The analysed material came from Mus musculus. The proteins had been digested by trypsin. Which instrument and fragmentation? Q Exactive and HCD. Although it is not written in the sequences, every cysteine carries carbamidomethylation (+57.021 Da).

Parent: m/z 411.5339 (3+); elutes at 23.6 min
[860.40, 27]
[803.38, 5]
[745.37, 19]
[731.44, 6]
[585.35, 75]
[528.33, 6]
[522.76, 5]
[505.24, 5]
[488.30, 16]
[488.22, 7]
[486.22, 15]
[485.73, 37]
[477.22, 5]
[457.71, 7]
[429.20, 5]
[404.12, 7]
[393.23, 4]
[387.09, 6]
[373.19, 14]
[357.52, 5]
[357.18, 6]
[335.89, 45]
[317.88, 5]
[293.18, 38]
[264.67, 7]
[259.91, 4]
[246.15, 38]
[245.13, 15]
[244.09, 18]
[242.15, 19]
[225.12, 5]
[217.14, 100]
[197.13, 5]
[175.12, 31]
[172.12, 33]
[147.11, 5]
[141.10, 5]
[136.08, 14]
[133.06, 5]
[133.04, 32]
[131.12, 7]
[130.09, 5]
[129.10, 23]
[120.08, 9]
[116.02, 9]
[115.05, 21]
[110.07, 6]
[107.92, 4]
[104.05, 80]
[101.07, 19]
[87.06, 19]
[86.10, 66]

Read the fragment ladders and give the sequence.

The 3+ precursor at m/z 411.5339 corresponds to a neutral mass of 1231.580 Da.

Beginning at water plus a proton (19.018), read the y ions from the C-terminus:
y1 175.12: +156.10 = R
y2 246.15: +71.03 = A
y ion 488.30: +242.15 = a gap that may be K + N (this step gives no order)
y ion 585.35: +97.05 = P
y ion 745.37: +160.02 = C(+57.02)
y ion 860.40: +115.03 = D
Taking the last y ion from MH+ leaves 372.19 = residues not identified by this step

b ladder, read from the N-terminal end, beginning with a proton (1.007):
b2 245.13: +244.12 = a gap that may be F + P, or L/I + M (this step gives no order)
b3 373.19: +128.06 = Q

These singly charged ions give only part of the sequence: <244.12>QDCP<242.15>AR.

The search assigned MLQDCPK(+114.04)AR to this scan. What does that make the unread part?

244.12 = ML (calculated 244.125)
242.15 = K(+114.04) (calculated 242.138)
Calculated mass 1231.580 Da; observed 1231.580 Da.

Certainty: 0.99
Identified fragments: a2 at 217.14; imm M at 104.05; y4 at 585.35; imm L/I at 86.10; y4++ at 293.18; y2 at 246.15; y7-H2O++ at 485.73; imm C(cam) at 133.04; y1 at 175.12; y6 at 860.40; imm Q at 101.07; y5 at 745.37; int LQ at 242.15; int QD at 244.09; y3 at 488.30; b2 at 245.13; y7-NH3++ at 486.22; b3 at 373.19; int QDC at 404.12; int LQD at 357.18